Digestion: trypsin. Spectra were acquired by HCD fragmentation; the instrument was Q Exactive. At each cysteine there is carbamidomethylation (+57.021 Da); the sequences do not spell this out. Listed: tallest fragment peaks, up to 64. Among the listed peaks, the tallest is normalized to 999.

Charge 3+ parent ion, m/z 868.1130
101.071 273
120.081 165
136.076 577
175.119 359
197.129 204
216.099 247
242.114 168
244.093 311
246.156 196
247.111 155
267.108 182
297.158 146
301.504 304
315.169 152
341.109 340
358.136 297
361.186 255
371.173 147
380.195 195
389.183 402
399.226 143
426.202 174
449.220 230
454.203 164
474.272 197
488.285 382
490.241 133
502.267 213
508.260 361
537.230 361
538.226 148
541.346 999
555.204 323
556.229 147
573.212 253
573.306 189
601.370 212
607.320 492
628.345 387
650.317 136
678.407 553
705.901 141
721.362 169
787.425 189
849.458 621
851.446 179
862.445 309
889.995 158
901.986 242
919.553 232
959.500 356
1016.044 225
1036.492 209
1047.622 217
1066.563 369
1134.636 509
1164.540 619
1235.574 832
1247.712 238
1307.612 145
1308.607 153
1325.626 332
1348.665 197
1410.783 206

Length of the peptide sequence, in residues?
It has 22 residues.

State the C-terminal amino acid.
R = arginine.

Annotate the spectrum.
175.12 → y(1) +R
246.16 → y(2) +A
541.35 → y(5) +PVV
678.41 → y(6) +H
919.55 → y(8) +QI
1047.62 → y(9) +Q
1134.64 → y(10) +S
1247.71 → y(11) +L
1410.78 → y(12) +Y
705.90 → y(12)²⁺
787.43 → y(13)²⁺ +Y
851.45 → y(14)²⁺ +Q
901.99 → y(15)²⁺ +T
959.50 → y(16)²⁺ +D
1016.04 → y(17)²⁺ +I
1066.56 → y(18)²⁺ +T
244.09 → b(2) +QD
358.14 → b(3) +N
341.11 → b(3)-NH3
101.07 → a(1)
216.10 → a(2)
862.45 → p-NH3³⁺
197.13 → internal PV
136.08 → Y immonium

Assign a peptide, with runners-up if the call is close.
  QDNLTIDTQYYLSQQIHPVVAR - high

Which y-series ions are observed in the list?
y1, y2, y5, y6, y8, y9, y10, y11, y12, y13, y14, y15, y16, y17 and y18.

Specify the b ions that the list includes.
b2 and b3.

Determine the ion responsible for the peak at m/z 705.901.
The peak at m/z 705.901 is y(12)²⁺: the last 12 residues (YLSQQIHPVVAR), charge 2+.

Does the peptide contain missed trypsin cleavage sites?
Missed sites: 0.